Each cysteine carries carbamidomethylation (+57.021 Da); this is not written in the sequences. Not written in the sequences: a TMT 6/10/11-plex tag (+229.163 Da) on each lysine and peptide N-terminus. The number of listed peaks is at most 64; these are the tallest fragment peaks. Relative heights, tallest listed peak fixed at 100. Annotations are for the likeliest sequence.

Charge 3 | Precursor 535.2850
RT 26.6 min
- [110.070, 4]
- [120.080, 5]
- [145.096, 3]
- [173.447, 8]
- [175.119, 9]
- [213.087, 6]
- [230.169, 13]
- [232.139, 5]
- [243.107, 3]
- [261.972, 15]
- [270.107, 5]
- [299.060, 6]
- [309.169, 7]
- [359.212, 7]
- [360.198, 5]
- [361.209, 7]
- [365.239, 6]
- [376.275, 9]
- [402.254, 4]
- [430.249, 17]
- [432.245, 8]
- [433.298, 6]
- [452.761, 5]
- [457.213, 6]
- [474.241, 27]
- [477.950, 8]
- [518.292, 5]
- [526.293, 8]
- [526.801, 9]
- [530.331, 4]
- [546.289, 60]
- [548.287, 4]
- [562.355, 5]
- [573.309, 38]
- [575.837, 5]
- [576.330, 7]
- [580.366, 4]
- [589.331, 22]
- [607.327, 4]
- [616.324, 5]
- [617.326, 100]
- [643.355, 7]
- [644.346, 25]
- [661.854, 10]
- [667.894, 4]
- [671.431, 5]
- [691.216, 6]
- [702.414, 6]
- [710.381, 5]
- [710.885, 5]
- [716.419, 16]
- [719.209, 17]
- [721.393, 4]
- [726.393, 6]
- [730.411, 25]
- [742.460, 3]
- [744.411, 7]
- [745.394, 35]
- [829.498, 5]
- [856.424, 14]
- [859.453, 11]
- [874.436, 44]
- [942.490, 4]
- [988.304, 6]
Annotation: 175.119 y(1), 230.169 cleaved tag, 232.139 y(2), 243.107 internal NQ, 360.198 y(3), 361.209 b(1), 432.245 b(2), 457.213 y(4)-17, 474.241 y(4), 518.292 a(3), 546.289 b(3), 573.309 y(5), 589.331 a(4), 617.326 b(4), 644.346 y(6), 702.414 a(5), 730.411 b(5), 745.394 y(7), 856.424 y(8)-18, 859.453 b(6), 874.436 y(8), 942.490 b(7)-18
Best candidate: MANAIETAVNQGR
How sure: very strong
PTMs: only the fixed ones | Elemental formula: C63[13C]4H115N20[15N]O22S | Mass error: -1.2 ppm | Cleavages seen: 12 of 12 | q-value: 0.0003

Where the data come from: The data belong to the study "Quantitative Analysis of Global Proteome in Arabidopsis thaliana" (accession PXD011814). The analysed material came from Arabidopsis thaliana. Sample conditions: material: seedling. Proteins were proteolysed with trypsin. Which instrument and fragmentation? Q Exactive and HCD.